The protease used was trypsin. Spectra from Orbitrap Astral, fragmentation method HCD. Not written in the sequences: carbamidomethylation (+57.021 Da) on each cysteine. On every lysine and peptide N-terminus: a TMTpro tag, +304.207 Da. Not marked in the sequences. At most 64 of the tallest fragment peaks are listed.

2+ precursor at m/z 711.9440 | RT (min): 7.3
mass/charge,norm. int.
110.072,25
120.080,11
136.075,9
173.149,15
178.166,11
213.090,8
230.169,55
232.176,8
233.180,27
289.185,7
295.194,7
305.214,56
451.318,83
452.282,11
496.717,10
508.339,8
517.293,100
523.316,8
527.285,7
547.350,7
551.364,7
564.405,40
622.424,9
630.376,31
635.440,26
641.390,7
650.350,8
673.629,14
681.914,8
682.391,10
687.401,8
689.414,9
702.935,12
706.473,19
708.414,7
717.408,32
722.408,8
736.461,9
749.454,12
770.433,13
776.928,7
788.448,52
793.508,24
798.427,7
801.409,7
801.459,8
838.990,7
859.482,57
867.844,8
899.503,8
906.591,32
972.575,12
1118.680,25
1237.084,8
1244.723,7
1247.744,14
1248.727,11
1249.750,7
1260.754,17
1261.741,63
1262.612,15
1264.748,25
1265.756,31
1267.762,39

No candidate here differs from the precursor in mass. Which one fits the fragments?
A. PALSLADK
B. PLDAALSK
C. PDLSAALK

Answer: C

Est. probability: 99%
Matched peaks: 517.29 b2 | 451.32 y1 | 859.48 b6 | 305.21 tag ion | 788.45 b5 | 564.41 y2 | 906.59 y6 | 717.41 b4 | 630.38 b3 | 635.44 y3 | 793.51 y5 | 706.47 y4 | 770.43 b5-H2O | 972.58 b7 | 702.94 prec-H2O++ | 689.41 a4